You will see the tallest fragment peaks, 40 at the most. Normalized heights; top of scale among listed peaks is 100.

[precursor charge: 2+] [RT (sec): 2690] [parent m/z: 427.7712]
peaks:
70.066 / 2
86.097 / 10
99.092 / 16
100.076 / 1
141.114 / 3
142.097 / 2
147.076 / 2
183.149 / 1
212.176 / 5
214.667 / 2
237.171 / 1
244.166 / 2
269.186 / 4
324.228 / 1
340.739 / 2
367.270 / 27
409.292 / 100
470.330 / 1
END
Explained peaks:
244.166	y(2)+ +PK
470.330	y(4)+ +IL
340.739	y(6)++ +PI
147.076	a(2)+
70.066	immonium P
86.097	immonium L/I
Assignment: SSPIILPK (confidence 90%)
PTMs: none | Chemical formula: C40H71N9O11 | Error: +0.6 ppm | Intensity explained: 10% | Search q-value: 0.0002 | Protein's organism: Mus musculus | Measured neutral mass: 853.528 Da | Residues whose order the peaks leave open: P3-I4, P7-K8

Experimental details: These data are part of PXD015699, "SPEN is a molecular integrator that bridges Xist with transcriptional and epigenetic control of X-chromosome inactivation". organism=Mus musculus. Conditions of this sample: material: nuclear extract; extract: GFP-trap immunoprecipitate. Enzyme used for proteolysis: trypsin. Run on Q Exactive HF-X, fragmented with HCD.